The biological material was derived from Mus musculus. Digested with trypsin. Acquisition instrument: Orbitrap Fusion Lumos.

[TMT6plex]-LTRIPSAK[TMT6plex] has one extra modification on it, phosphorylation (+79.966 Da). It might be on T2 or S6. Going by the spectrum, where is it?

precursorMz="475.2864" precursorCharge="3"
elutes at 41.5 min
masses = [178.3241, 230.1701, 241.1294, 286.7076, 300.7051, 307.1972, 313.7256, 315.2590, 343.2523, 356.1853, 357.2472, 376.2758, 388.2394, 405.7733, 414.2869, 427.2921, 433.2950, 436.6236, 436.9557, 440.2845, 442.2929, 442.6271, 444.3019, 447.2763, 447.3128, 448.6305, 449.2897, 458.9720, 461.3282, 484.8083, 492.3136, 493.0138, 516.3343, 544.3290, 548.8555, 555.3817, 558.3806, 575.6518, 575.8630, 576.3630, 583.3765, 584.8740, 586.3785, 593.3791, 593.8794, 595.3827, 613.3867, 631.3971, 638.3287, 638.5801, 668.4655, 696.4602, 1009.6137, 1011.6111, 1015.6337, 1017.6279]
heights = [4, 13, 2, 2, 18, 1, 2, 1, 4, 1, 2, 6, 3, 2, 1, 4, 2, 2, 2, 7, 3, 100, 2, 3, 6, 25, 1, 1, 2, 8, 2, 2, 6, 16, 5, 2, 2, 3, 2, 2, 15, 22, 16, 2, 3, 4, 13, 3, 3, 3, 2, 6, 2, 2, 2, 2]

The modified site is S6, giving [TMT6plex]-LTRIPS[Phospho]AK[TMT6plex]. The signal assigned to b3^2 at 300.7051, b5^2 at 405.7733 and b2 at 444.3019 is compatible with S6 and not with T2.

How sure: firm
Ion assignments:
mz,ion
230.1701,whole tag
300.7051,b3^2
307.1972,y4-H3PO4^2
315.2590,a1
343.2523,b1
356.1853,y4^2
357.2472,b4^2
376.2758,y1
405.7733,b5^2
440.2845,b6-H3PO4^2
442.6271,parent-H3PO4^3
444.3019,b2
447.3128,y2
492.3136,y7-H3PO4^2
516.3343,y3-H3PO4
583.3765,b3-NH3
613.3867,y4-H3PO4
696.4602,b4-NH3